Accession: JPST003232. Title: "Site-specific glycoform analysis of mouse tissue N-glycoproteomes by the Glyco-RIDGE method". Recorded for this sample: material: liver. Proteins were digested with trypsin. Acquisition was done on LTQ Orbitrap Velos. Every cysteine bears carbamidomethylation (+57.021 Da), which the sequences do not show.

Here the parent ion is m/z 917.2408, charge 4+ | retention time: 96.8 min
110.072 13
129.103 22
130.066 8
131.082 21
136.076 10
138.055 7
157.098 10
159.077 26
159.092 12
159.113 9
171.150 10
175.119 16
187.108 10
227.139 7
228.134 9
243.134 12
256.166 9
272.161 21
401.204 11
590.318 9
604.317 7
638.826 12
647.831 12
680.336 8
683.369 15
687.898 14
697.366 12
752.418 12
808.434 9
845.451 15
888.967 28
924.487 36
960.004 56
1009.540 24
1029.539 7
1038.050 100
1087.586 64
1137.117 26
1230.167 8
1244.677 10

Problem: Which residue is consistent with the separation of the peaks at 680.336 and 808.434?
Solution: The gap equals 128.098 and corresponds to lysine (K), which has a residue mass of 128.095.

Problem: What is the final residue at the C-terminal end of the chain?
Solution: Residue: arginine (R).

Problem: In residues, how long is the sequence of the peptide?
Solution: Peptide length = 36 residues.

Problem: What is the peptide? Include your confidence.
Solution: SALEAAHKGWGVSVVVGVAASGEEISTRPFQLVTGR - 0.99

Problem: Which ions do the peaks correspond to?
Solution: 1038.050 y20++ | 1087.586 y21++ | 960.004 y18++ | 924.487 y17++ | 888.967 y16++ | 1137.117 y22++ | 159.077 b2 | 1009.540 y19++ | 129.103 int GV-CO | 272.161 b3 | 131.082 a2 | 175.119 y1 | 845.451 y15++ | 687.898 y12++ | 110.072 imm. H | 638.826 b13-H2O++ | 697.366 b14++ | 647.831 b13++ | 752.418 y13++ | 243.134 int LE | 159.092 imm. W | 401.204 b4 | 187.108 int VS | 1244.677 y11-NH3 | 157.098 int GV | 808.434 b8 | 256.166 int VVG | 159.113 int VS-CO | 228.134 int GVA | 680.336 b7 | 1230.167 y24++ | 604.317 b12++ | 1029.539 y20-NH3++

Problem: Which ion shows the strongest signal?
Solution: The signal at m/z 1038.050 is annotated y20++: the last 20 residues (GVAASGEEISTRPFQLVTGR), charge 2+.

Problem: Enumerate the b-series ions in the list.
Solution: b2, b3, b4, b7, b8, b12, b13 and b14.

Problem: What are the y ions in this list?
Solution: y1, y12, y13, y15, y16, y17, y18, y19, y20, y21, y22 and y24.

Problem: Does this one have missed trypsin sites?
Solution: Total missed: 1 (after K8).